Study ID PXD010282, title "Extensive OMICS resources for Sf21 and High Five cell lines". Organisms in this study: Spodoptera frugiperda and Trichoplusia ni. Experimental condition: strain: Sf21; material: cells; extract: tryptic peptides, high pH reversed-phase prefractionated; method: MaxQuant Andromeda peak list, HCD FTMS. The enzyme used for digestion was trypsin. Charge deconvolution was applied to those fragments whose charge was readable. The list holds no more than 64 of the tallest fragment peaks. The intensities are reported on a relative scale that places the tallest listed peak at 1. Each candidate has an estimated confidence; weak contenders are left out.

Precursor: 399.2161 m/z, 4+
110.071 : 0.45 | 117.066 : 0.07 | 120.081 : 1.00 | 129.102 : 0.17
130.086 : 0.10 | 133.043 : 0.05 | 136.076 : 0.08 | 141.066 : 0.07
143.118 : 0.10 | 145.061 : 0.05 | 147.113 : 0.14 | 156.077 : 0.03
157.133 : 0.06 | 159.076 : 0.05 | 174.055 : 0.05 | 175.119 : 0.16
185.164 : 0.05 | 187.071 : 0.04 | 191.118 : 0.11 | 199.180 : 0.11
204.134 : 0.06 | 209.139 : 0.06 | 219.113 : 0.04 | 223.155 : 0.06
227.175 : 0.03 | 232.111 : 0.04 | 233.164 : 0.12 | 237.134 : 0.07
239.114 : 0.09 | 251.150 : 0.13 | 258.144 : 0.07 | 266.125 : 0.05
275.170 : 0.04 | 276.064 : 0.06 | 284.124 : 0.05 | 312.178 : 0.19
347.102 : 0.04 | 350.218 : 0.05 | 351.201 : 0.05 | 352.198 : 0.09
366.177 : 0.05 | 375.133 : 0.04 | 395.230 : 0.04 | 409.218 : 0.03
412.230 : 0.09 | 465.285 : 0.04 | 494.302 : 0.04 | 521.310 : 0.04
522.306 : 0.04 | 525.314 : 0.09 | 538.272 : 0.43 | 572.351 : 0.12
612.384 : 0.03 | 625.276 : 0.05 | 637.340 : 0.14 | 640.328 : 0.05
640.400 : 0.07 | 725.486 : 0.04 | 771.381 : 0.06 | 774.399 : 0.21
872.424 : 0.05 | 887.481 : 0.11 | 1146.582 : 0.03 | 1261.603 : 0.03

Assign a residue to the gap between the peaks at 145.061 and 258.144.
Observed 113.083, residue mass 113.084, matched to leucine or isoleucine (L/I).

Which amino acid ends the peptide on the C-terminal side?
Lysine (K)

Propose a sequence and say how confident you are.
SGLTHIITMDLHQK, probability 0.99

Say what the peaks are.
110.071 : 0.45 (immonium H) | 117.066 : 0.07 (a2) | 120.081 : 1.00 (n/a) | 129.102 : 0.17 (y1-H2O)
130.086 : 0.10 (y1-NH3) | 133.043 : 0.05 (n/a) | 136.076 : 0.08 (n/a) | 141.066 : 0.07 (n/a)
143.118 : 0.10 (n/a) | 145.061 : 0.05 (b2) | 147.113 : 0.14 (y1) | 156.077 : 0.03 (n/a)
157.133 : 0.06 (n/a) | 159.076 : 0.05 (n/a) | 174.055 : 0.05 (n/a) | 175.119 : 0.16 (n/a)
185.164 : 0.05 (n/a) | 187.071 : 0.04 (n/a) | 191.118 : 0.11 (n/a) | 199.180 : 0.11 (n/a)
204.134 : 0.06 (n/a) | 209.139 : 0.06 (n/a) | 219.113 : 0.04 (n/a) | 223.155 : 0.06 (n/a)
227.175 : 0.03 (n/a) | 232.111 : 0.04 (n/a) | 233.164 : 0.12 (n/a) | 237.134 : 0.07 (n/a)
239.114 : 0.09 (n/a) | 251.150 : 0.13 (n/a) | 258.144 : 0.07 (b3) | 266.125 : 0.05 (n/a)
275.170 : 0.04 (y2) | 276.064 : 0.06 (n/a) | 284.124 : 0.05 (n/a) | 312.178 : 0.19 (n/a)
347.102 : 0.04 (n/a) | 350.218 : 0.05 (n/a) | 351.201 : 0.05 (n/a) | 352.198 : 0.09 (n/a)
366.177 : 0.05 (n/a) | 375.133 : 0.04 (n/a) | 395.230 : 0.04 (n/a) | 409.218 : 0.03 (n/a)
412.230 : 0.09 (y3) | 465.285 : 0.04 (n/a) | 494.302 : 0.04 (n/a) | 521.310 : 0.04 (n/a)
522.306 : 0.04 (n/a) | 525.314 : 0.09 (y4) | 538.272 : 0.43 (n/a) | 572.351 : 0.12 (n/a)
612.384 : 0.03 (n/a) | 625.276 : 0.05 (n/a) | 637.340 : 0.14 (n/a) | 640.328 : 0.05 (n/a)
640.400 : 0.07 (n/a) | 725.486 : 0.04 (n/a) | 771.381 : 0.06 (y6) | 774.399 : 0.21 (n/a)
872.424 : 0.05 (y7) | 887.481 : 0.11 (n/a) | 1146.582 : 0.03 (n/a) | 1261.603 : 0.03 (n/a)